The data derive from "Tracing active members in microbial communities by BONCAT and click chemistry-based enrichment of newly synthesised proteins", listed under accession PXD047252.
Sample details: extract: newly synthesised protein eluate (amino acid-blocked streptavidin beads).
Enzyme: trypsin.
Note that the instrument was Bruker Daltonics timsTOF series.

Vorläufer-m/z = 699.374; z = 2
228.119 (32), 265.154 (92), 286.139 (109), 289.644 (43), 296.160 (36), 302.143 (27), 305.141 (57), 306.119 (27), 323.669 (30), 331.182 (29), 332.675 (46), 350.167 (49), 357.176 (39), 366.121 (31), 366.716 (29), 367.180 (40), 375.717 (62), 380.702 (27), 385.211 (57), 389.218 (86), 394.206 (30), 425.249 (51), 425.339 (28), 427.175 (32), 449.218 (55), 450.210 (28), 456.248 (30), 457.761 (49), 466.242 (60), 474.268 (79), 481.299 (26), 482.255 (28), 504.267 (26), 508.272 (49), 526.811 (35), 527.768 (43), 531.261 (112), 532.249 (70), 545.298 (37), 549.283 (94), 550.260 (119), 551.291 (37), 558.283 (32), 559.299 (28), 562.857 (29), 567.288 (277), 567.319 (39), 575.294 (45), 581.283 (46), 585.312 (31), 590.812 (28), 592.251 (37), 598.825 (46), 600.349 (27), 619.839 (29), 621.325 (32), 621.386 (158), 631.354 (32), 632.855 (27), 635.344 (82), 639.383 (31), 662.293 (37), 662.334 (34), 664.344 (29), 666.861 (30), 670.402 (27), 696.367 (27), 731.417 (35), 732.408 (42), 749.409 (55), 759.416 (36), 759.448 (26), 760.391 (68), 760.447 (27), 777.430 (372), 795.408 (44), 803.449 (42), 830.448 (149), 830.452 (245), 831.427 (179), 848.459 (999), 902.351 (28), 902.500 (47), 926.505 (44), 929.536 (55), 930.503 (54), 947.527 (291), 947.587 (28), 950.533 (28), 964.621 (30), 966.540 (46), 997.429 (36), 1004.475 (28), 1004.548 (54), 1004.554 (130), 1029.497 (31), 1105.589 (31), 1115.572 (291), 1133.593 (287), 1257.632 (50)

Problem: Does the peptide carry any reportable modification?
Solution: No, nothing to report.

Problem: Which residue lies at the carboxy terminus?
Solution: F, phenylalanine.

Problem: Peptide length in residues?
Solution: 13 residues long.

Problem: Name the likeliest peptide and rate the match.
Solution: QHTVTPIAVGEVF
Est. probability: 99%

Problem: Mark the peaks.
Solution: y2 265.154; y6 621.325; y12++ 635.344; b4 466.242; b5 567.288; b6 664.344; b6++ 332.675; b7 777.430; b7++ 389.218; b8 848.459; b9 947.527; b9++ 474.268; b10 1004.554; b11 1133.593; b4-NH3 449.218; b5-H2O 549.283; b5-NH3 550.260; b6-H2O++ 323.669; b7-H2O 759.416; b7-NH3 760.391; b7-NH3++ 380.702; b8-H2O 830.452; b8-NH3 831.427; b9-NH3 930.503; b11-H2O 1115.572; VGE internal 286.139; AVGE internal 357.176; VGEV internal 385.211

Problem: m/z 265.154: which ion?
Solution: Ion: y2. m/z: 265.154. Corresponds to the last 2 residues (VF), charge 1+.

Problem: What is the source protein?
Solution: Starvation-sensing protein RspA (rspA, P38104, Escherichia coli), residues 254 to 266.